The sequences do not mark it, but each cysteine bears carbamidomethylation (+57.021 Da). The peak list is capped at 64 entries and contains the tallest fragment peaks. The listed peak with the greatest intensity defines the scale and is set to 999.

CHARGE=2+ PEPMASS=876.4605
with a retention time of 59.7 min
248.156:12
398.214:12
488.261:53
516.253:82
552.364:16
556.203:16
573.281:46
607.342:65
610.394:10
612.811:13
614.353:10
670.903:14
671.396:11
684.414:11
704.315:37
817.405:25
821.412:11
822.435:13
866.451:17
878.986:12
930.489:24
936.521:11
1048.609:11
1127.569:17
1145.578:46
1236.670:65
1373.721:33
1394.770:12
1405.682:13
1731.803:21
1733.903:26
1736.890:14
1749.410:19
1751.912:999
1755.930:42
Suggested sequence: [Gln->pyro-Glu]-QGPLHGMLINTPYVTK
Reliability: very high, 99%
Other candidates: none in contention
Mods: cyclisation to pyroglutamate on the N-terminus | Molecular formula: C80H126N20O22S | Matched intensity: 84% | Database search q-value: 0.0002 | Source protein: Acetyl-CoA carboxylase 1 (ACACA, Q13085) | Position in protein: 1565-1580 | Residues the ladder does not order: Q1-L4, N10-T11, P12-Y13, T15-K16
Peak annotations: {"precursor": 1751.912, "b5": 516.253, "y11": 1236.670, "y5": 607.342, "a5": 488.261, "b6": 573.281, "b11": 1145.578, "b7": 704.315, "y12": 1373.721, "b8": 817.405, "b9": 930.489, "b11-18": 1127.569, "b12-18^2": 612.811, "y7": 822.435, "b13": 1405.682, "y2": 248.156, "y9": 1048.609}

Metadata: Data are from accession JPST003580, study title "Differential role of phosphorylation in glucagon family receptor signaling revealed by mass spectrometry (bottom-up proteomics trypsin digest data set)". This one is from Homo sapiens. Sample details: strain: FreeStyle 293-F; material: cells; treatment: biotinylated GCGR agonist; dose: 1 µM; time: 10 min. Proteins were proteolysed with trypsin.